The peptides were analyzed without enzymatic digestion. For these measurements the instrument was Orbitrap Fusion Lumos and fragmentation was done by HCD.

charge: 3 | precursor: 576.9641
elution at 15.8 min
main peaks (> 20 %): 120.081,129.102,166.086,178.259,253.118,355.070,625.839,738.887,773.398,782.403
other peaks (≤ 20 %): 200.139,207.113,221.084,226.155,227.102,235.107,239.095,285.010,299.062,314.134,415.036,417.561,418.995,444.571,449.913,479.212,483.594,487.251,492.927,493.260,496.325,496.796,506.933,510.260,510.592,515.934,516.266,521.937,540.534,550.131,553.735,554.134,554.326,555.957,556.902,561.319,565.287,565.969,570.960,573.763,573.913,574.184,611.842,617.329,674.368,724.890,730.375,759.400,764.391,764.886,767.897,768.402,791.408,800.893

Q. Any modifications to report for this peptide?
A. No, there is none to report.

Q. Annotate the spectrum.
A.
b12^2+	738.887
y1	166.086
b13-18^2+	773.398
b10^2+	625.839
y2	253.118
b13^2+	782.403
immonium F	120.081
b12-17^2+	730.375
p-18^3+	570.960
b10-17^2+	617.329
b9^2+	561.319
y13^2+	800.893
y4	479.212
int(EP)	227.102
b2	200.139
y2-18	235.107
b11^2+	674.368
int(PES)	314.134
b8^2+	496.796

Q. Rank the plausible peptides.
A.
1) KASRKRQHEEPESF (secure, 99%)